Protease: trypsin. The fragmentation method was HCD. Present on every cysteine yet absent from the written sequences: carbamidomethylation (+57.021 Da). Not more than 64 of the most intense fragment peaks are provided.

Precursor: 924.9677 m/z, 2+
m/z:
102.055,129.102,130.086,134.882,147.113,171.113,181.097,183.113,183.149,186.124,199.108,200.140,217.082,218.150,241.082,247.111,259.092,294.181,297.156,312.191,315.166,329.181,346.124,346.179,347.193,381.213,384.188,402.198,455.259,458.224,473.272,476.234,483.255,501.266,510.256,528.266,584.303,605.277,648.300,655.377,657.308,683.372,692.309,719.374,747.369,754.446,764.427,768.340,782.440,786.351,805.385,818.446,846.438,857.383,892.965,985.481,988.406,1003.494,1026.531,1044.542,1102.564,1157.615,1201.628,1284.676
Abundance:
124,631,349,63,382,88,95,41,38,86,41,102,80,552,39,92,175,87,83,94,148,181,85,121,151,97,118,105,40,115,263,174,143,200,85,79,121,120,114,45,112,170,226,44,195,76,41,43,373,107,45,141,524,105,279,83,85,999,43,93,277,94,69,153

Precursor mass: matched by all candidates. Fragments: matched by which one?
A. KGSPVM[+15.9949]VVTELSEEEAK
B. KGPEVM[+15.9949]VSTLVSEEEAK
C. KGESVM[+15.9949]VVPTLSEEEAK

Candidate C.

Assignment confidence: confident
Ion assignments:
y1: 147.113
y2: 218.150
y3: 347.193
y4: 476.234
y5: 605.277
y6: 692.309
y9: 1003.494
y10: 1102.564
y11: 1201.628
b2: 186.124
b3: 315.166
b4: 402.198
b5: 501.266
b6: 648.300
b7: 747.369
b8: 846.438
b10: 1044.542
b11: 1157.615
y1-H2O: 129.102
y1-NH3: 130.086
y2-H2O: 200.140
y3-H2O: 329.181
y4-H2O: 458.224
y9-H2O: 985.481
b3-H2O: 297.156
b4-H2O: 384.188
b5-H2O: 483.255
b6-CH4SO: 584.303
b7-CH4SO: 683.372
b8-CH4SO: 782.440
b10-H2O: 1026.531
a5: 473.272
a7: 719.374
a8: 818.446
precursor-CH4SO 2+: 892.965
int. PT-CO: 171.113
int. PT-H2O: 181.097
int. PT: 199.108
int. ES: 217.082
int. EE-H2O: 241.082
int. VM[+15.9949]: 247.111
int. EE: 259.092
int. PTL-H2O: 294.181
int. PTL: 312.191
int. SEE: 346.124
int. VM[+15.9949]V: 346.179
int. PTLSE: 528.266
int. PTLSEE: 657.308
immonium E: 102.055